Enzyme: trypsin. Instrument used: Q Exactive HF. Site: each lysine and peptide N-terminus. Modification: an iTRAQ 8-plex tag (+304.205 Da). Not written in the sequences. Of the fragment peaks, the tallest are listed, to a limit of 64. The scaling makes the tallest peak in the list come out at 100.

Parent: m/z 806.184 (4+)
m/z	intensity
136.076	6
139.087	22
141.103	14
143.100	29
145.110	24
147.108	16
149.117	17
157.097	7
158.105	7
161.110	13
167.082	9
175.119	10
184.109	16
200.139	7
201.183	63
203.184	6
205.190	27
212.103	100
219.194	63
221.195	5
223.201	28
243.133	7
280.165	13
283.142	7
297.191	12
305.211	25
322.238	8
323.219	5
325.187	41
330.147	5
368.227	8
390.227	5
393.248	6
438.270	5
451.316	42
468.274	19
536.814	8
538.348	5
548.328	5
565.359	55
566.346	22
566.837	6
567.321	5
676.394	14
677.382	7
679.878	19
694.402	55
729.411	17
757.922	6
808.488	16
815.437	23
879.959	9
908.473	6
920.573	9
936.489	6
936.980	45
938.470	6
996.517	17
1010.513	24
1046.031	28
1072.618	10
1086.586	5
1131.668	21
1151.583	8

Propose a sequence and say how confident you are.
YGKDATNVGDEGGFAPNILENK
ID confidence: 99%
Other possibilities: none close

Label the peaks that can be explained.
| m/z | ion |
|---|---|
| 565.359 | y2 |
| 694.402 | y3 |
| 936.980 | b13 2+ |
| 451.316 | y1 |
| 325.187 | internal PNI |
| 1046.031 | b15 2+ |
| 305.211 | tag ion |
| 1010.513 | b14 2+ |
| 815.437 | b10 2+ |
| 1131.668 | y7 |
| 679.878 | b7 2+ |
| 468.274 | b1 |
| 729.411 | b8 2+ |
| 676.394 | y3-H2O |
| 1072.618 | b4 |
| 920.573 | y5 |
| 879.959 | b11 2+ |
| 1151.583 | b17 2+ |
| 536.814 | b4 2+ |
| 283.142 | internal APN |
| 677.382 | y3-NH3 |
| 908.473 | b12 2+ |
| 136.076 | imm. Y |
| 757.922 | b9 2+ |
| 438.270 | internal PNIL |
| 548.328 | y2-NH3 |

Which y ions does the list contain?
y1, y2, y3, y5 and y7.